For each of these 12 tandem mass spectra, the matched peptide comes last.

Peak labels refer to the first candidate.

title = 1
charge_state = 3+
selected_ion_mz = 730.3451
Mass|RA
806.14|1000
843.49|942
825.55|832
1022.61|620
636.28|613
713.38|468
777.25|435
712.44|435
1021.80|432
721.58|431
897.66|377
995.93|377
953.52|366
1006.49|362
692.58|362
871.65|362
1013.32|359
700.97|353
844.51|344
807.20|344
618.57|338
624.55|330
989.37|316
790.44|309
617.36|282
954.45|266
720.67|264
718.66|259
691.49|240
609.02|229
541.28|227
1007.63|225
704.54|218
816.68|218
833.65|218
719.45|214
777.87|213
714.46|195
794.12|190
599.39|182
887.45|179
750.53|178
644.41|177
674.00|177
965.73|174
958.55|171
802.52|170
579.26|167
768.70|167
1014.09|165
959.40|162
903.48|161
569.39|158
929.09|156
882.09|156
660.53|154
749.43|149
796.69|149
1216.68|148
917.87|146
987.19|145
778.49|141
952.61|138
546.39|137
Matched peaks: 569.39 b10(2+), 579.26 y4, 636.28 y5, 692.58 b12(2+), 749.43 y6, 777.25 b14(2+), 806.14 b15(2+) or y7, 871.65 b16(2+), 929.09 b17(2+), 953.52 y8, 954.45 y8 isotope, 1021.80 b18(2+)
Best match: STNKYDLDAEVFGIGMDWK, secure
Chemical formula: C98H145N23O32S

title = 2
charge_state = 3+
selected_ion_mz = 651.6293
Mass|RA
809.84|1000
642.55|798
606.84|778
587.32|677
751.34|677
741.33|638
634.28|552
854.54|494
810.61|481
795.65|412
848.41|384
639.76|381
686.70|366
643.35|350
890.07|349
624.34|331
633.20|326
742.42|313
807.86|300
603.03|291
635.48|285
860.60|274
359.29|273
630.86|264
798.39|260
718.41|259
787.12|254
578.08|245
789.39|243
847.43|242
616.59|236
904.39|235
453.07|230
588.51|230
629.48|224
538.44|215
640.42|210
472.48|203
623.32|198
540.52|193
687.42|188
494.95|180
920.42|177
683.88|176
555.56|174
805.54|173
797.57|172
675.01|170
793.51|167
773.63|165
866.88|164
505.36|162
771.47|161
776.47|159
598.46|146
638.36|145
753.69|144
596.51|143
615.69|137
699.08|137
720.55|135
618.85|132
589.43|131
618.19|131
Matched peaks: 359.29 y3, 472.48 y4, 587.32 y5, 588.51 y5 isotope, 606.84 y10(2+), 618.19 b9(2+), 683.88 b10(2+), 718.41 y6, 741.33 b5 or b11(2+), 805.54 y7, 854.54 b13(2+), 890.07 b14(2+), 904.39 b6, 920.42 y8
Best match: YWEYVYEDSMDLIAR, secure
Chemical formula: C90H125N19O28S

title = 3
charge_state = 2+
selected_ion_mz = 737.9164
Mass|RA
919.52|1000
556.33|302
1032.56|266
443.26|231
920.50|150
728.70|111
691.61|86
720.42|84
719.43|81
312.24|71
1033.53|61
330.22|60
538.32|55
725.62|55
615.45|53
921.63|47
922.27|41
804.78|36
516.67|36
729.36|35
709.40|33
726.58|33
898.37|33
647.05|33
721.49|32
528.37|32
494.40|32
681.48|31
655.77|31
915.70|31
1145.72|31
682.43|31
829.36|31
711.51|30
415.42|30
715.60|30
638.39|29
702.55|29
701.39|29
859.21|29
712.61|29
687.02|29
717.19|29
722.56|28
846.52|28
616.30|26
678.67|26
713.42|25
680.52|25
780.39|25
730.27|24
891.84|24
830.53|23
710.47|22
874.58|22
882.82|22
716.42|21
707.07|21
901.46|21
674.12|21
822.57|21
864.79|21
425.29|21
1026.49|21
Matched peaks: 312.24 b3-18, 330.22 b3, 425.29 b4-18, 443.26 b4, 528.37 a5, 538.32 b5-18, 556.33 b5, 728.70 precursor-18(2+), 901.46 y9-18, 919.52 y9, 920.50 y9 isotope, 1032.56 y10, 1033.53 y10 isotope, 1145.72 y11
Best match: DTLIIPSGGYAVIR, probable
Chemical formula: C67H111N17O20

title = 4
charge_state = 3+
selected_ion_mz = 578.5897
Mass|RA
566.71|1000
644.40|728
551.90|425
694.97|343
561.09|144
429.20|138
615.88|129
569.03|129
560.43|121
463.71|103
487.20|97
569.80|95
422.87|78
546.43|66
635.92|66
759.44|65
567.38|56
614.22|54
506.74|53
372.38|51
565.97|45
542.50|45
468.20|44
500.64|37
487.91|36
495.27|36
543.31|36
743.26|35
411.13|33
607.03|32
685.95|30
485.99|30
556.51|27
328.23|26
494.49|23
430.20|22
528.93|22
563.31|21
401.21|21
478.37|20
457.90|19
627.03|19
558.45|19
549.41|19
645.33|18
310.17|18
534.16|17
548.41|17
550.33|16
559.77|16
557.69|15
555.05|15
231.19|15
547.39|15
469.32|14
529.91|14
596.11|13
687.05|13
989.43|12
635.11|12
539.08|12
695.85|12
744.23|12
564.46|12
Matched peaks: 422.87 y8(2+), 429.20 b4-18, 430.20 b4-18 isotope, 463.71 y13(3+), 487.20 y9(2+) or b9-18(2+), 551.90 y10(2+), 614.22 b6-18, 615.88 y11(2+), 644.40 y12(2+), 694.97 y13(2+), 759.44 y14(2+)
Best match: ESETGQEETGSHSVTR, secure
Chemical formula: C67H108N22O32

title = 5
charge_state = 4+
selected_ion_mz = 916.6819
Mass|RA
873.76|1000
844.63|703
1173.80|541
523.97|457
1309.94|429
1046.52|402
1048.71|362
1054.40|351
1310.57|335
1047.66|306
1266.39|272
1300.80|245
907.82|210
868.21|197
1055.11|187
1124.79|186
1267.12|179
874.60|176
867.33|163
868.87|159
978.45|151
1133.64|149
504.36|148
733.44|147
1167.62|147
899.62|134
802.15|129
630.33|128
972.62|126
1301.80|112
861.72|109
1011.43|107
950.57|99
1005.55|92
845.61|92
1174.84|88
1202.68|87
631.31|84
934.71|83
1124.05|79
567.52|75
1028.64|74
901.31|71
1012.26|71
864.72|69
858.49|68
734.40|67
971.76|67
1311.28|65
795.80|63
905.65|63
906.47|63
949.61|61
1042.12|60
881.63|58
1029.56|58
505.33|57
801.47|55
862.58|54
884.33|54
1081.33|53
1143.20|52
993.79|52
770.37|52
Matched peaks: 504.36 y4, 505.33 y4 isotope, 523.97 y9(2+), 567.52 y10(2+), 733.44 y6, 734.40 y6 isotope, 844.63 b22(3+), 873.76 b23(3+), 949.61 y8, 1028.64 y9-18, 1046.52 y9, 1047.66 y9 isotope, 1054.40 b28(3+), 1133.64 y10, 1266.39 b22(2+), 1300.80 b23-18(2+), 1309.94 b23(2+)
Best match: TPELEGPPRQENQHQEVSSEEESPSETQPLFK, probable
Chemical formula: C155H239N43O60
Species: Magallana gigas

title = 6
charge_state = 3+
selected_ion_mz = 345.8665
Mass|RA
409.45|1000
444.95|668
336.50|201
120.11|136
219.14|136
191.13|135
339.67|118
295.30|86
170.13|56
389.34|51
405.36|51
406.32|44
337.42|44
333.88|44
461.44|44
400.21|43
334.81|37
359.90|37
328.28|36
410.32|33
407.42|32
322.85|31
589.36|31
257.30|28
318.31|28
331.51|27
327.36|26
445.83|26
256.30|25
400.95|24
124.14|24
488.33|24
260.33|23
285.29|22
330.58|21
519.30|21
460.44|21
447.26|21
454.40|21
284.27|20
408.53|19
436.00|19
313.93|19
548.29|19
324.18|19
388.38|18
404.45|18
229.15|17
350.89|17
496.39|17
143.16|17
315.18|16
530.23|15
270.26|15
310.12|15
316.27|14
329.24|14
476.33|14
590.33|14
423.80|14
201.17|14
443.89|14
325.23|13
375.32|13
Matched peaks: 120.11 F immonium, 191.13 a2, 219.14 b2, 295.30 y5(2+), 318.31 b3, 359.90 y6(2+), 389.34 y3, 409.45 y7(2+), 444.95 y8(2+), 447.26 b4, 488.33 y4, 589.36 y5, 590.33 y5 isotope
Best match: FAVETVNKK, secure
Chemical formula: C47H78N12O14

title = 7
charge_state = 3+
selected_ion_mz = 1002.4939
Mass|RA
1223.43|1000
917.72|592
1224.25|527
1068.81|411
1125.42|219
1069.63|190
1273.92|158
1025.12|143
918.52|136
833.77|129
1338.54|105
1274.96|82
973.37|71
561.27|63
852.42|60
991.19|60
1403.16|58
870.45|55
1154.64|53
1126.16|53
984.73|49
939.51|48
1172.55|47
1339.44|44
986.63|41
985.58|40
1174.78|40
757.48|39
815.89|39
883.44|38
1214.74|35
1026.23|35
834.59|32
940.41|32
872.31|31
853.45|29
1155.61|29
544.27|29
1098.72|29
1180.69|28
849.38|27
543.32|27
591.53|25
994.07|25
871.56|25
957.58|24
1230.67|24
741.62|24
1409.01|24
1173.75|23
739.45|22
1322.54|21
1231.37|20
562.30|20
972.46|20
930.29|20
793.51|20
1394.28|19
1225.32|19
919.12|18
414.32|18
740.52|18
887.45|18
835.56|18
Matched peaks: 543.32 b5-18, 544.27 b5-17, 561.27 b5, 562.30 b5 isotope, 739.45 b7-18, 757.48 b7, 833.77 y15(2+), 852.42 b8-18, 870.45 b8, 871.56 b8 isotope, 883.44 y7, 917.72 y17(2+), 939.51 b9-18, 957.58 b9, 984.73 y8, 1025.12 y19(2+), 1068.81 y20(2+), 1125.42 y21(2+), 1126.16 b22(2+), 1154.64 b11-18, 1172.55 b11, 1173.75 b11 isotope, 1174.78 y22(2+), 1180.69 y10, 1223.43 y23(2+), 1273.92 y24(2+), 1338.54 y25(2+)
Best match: NSEETPVISSQPAPSTAEPVTQTLHEQK, secure
Chemical formula: C127H205N35O49

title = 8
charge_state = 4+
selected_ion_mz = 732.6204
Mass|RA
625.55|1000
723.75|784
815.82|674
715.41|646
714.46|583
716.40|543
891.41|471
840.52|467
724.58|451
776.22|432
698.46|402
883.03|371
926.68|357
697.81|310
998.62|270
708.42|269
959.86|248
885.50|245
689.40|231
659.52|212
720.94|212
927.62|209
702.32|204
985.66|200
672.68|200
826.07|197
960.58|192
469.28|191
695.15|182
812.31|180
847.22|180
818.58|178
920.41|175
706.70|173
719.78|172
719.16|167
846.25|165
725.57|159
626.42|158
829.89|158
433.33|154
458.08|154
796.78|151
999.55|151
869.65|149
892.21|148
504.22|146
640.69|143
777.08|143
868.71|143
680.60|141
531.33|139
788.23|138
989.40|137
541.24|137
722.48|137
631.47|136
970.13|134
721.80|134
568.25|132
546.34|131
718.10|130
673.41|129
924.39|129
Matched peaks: 546.34 b5, 659.52 b6, 689.40 b14(2+), 714.46 y20(3+), 776.22 y13(2+), 847.22 b17(2+), 883.03 y15(2+), 926.68 y16(2+), 970.13 y17(2+), 998.62 y18(2+)
Best match: THPIPLESGGSSDVTLTDYVVAMERPR, probable
Chemical formula: C126H203N35O43S

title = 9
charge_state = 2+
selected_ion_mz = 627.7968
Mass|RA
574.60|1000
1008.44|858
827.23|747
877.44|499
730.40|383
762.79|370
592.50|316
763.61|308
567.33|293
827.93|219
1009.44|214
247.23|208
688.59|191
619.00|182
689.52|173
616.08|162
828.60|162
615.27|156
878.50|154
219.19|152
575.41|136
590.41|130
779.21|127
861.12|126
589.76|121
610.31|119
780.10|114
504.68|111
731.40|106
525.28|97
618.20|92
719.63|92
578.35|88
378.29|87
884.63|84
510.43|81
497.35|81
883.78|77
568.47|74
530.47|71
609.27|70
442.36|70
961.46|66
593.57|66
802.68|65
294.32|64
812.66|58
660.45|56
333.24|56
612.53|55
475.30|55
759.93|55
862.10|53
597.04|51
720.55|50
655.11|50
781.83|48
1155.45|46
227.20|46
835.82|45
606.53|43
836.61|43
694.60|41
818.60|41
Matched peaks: 219.19 a2, 247.23 b2, 294.32 y2, 378.29 b3, 497.35 a4, 504.68 y8(2+), 510.43 y4, 525.28 b4, 567.33 y5, 568.47 y5 isotope, 578.35 y9(2+), 619.00 precursor-18(2+), 660.45 a5, 730.40 y6, 731.40 y6 isotope, 877.44 y7, 878.50 y7 isotope, 961.46 b8, 1008.44 y8, 1009.44 y8 isotope, 1155.45 y9
Best match: VFMFYGTDFK, secure
Chemical formula: C62H83N11O15S

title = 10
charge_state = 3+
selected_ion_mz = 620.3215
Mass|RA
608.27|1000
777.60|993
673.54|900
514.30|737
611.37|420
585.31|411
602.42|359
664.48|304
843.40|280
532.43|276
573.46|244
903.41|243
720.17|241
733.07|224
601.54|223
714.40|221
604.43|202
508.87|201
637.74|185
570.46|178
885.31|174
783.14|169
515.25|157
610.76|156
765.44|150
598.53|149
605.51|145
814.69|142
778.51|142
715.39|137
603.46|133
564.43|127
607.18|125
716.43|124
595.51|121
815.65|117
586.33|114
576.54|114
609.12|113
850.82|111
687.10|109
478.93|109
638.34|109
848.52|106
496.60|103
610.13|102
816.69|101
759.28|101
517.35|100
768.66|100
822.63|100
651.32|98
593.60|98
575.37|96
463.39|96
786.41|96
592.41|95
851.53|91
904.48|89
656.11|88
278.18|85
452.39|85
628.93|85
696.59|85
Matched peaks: 452.39 b9(2+), 478.93 y8(2+), 508.87 b10(2+), 514.30 y4, 515.25 y4 isotope, 573.46 b11(2+), 585.31 y5, 586.33 y5 isotope, 664.48 b13-18(2+), 673.54 b13(2+), 687.10 y12(2+), 714.40 y6, 843.40 y7, 903.41 b9, 904.48 b9 isotope
Best match: EAANTFVAVLEEAPLER, probable
Chemical formula: C82H131N21O28

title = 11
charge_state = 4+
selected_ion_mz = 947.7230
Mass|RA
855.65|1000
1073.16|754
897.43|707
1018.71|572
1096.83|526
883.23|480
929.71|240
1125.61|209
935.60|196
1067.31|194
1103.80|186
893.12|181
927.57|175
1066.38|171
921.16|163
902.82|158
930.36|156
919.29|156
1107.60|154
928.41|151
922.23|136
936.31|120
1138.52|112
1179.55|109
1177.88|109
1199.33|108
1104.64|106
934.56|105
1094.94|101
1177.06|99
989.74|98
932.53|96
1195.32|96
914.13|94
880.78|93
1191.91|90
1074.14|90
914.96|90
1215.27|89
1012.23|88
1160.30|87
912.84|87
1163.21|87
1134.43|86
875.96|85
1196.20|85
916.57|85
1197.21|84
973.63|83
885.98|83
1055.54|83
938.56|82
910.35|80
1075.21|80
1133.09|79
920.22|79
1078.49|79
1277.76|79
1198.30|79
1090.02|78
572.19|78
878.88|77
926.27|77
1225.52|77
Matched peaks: 572.19 b7, 1018.71 y18(2+), 1073.16 y30(3+), 1096.83 y31(3+), 1103.80 y20(2+), 1107.60 y9, 1160.30 y21(2+), 1163.21 b24(2+), 1177.06 b35(3+) or y34(3+), 1191.91 b25(2+)
Best match: DSGPGSAYSEGGGLYALGLIHANHGGEITDYLLNQLK, secure
Chemical formula: C167H255N45O56

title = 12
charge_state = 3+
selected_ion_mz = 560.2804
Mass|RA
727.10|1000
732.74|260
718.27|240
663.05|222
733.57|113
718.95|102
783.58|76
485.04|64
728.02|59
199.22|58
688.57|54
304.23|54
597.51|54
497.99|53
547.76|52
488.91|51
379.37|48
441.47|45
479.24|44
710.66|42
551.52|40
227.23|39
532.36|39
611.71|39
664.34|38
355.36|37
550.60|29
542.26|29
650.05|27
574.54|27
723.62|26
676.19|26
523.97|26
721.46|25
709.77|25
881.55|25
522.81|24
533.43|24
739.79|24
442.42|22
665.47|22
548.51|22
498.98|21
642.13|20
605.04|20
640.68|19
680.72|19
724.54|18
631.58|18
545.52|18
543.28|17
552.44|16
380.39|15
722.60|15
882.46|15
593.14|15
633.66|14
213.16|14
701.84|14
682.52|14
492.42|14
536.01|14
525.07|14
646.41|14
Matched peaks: 199.22 a2, 227.23 b2, 304.23 y2, 355.36 b3, 523.97 y8(2+), 532.36 y4, 574.54 b9(2+), 597.51 y9(2+), 663.05 y10(2+), 688.57 b11(2+), 718.27 y11-18(2+) or y11-17(2+), 727.10 y11(2+), 783.58 y12(2+)
Best match: IIQMFYHDVLDER, secure
Chemical formula: C76H115N19O22S

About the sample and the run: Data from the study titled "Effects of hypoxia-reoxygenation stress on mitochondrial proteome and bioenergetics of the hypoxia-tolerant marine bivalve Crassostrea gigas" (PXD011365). Organism: Magallana gigas. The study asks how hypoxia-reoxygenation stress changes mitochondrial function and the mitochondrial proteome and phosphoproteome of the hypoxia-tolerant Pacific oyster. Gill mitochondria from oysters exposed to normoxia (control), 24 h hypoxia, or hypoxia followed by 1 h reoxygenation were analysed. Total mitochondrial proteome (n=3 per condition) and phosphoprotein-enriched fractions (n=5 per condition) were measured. Digestion was done with trypsin. Fragments were measured at unit resolution, so match them within 0.5 m/z.